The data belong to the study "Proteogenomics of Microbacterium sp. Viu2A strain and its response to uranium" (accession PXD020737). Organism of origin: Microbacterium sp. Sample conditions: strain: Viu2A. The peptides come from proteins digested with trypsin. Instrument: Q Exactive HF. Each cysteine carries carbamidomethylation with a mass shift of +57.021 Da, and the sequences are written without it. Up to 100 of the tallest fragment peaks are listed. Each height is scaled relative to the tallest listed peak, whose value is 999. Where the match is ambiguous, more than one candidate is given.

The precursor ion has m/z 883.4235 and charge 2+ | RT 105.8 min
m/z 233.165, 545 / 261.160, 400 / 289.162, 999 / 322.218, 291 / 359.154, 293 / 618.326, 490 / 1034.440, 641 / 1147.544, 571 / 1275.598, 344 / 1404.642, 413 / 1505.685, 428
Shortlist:
1. LFTEQLDDWTLDGGR	0.75
2. LFTEQIDDWTLDGGR	0.25
Observed mass: 1764.832 Da
Peak identities (first sequence): 233.165: a2, 261.160: b2, 289.162: y3, 359.154: TEQ internal, 618.326: y6, 1147.544: y10, 1275.598: y11, 1404.642: y12, 1505.685: y13